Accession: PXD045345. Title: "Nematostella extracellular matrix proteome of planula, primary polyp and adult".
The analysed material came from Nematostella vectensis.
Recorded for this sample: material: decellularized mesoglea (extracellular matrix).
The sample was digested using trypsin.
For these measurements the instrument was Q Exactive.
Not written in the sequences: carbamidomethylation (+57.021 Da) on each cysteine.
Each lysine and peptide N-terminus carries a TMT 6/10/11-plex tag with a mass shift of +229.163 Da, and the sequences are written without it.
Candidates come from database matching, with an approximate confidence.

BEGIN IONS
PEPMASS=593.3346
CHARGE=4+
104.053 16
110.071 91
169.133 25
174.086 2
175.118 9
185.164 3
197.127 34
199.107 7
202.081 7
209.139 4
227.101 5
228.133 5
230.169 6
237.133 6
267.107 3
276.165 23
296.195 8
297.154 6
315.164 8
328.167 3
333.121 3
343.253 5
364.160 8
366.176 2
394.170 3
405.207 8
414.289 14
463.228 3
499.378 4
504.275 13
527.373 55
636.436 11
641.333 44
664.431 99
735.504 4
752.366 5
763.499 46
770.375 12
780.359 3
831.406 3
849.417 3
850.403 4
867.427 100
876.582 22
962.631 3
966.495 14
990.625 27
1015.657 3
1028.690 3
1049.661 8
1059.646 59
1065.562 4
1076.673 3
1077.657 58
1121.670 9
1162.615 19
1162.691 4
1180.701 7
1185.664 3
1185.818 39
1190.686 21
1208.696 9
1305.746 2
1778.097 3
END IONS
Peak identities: 104.05 = immonium M, 110.07 = immonium H, 169.13 = int(PV-CO), 174.09 = int(NS-CO), 175.12 = y1, 197.13 = int(PV), 199.11 = int(PE-CO), 202.08 = int(NS), 209.14 = int(HV-CO), 227.10 = int(PE), 228.13 = int(LN), 230.17 = tag ion, 237.13 = int(HV), 267.11 = int(EH), 276.17 = y2, 296.20 = int(PVV), 297.15 = int(LNS-H2O), 315.16 = int(LNS), 328.17 = int(MPV), 333.12 = int(NSM), 343.25 = b1, 364.16 = int(PEH), 366.18 = int(EHV), 405.21 = y3, 414.29 = b2, 463.23 = int(VPEH), 499.38 = a3, 504.28 = y4, 527.37 = b3, 636.44 = a4, 641.33 = y5, 664.43 = b4, 735.50 = a5, 752.37 = y6-H2O, 763.50 = b5, 770.38 = y6, 849.42 = y7-H2O, 850.40 = y7-NH3, 867.43 = y7, 876.58 = b6, 962.63 = a7, 966.50 = y8, 990.63 = b7, 1049.66 = a8, 1059.65 = b8-H2O, 1065.56 = y9, 1077.66 = b8, 1162.62 = y10, 1180.70 = a9, 1190.69 = b9-H2O, 1208.70 = b9, 1305.75 = b10
Likeliest peptide: LALHVLNSMPVVPEHVETR, high, 99%
Modifications: only the fixed ones; Share of listed intensity explained: 92%; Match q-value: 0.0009; Source protein: C2 domain-containing protein (NEMVEDRAFT_v1g170650, A7SHC3); Protein positions: 122-140; Measured neutral mass: 2369.309 Da